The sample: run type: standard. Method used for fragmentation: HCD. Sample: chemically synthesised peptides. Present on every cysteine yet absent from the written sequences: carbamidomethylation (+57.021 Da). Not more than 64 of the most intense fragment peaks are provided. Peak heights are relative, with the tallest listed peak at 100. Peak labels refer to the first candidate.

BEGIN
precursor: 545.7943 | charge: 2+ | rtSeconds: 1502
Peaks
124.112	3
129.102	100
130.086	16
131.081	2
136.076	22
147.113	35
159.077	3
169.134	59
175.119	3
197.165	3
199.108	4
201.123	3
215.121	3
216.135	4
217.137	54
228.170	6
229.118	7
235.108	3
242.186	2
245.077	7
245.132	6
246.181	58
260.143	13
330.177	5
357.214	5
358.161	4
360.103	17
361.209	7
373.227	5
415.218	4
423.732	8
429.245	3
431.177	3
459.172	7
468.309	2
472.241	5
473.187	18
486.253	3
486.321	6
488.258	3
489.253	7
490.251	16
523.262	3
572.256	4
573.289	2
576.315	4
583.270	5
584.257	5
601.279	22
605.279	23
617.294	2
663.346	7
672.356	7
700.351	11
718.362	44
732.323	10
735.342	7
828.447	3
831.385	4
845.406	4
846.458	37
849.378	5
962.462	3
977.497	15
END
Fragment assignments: y1-H2O 129.102, y2 246.181, a2 217.137, y6 718.362, y7 846.458, y1 147.113, y5 605.279, int LDED 473.187, int DED 360.103, y4 490.251, y1-NH3 130.086, y8 977.497, int MK 260.143, y6-H2O 700.351, y7++ 423.732, int DE 245.077, int LD 229.118, y3 361.209, y8++ 489.253, int DEDV 459.172, y2-H2O 228.170, b2 245.132, int KLD 357.214, b3 373.227, y4-H2O 472.241, int LDE 358.161, b7 845.406, y7-NH3++ 415.218, y7-H2O 828.447, int MKLD 488.258, int LD-CO 201.123, int KLDE 486.253, int KL 242.186
Proposed peptide: IMKLDEDVK
Confidence: 0.99
Modifications: none
Molecular formula: C47H83N11O16S
Monoisotopic mass: 1089.5740 Da
Explained intensity: 72%
Cleavages seen: 8 of 8
Precursor neutral mass: 1089.574 Da
Order not shown by the fragments: none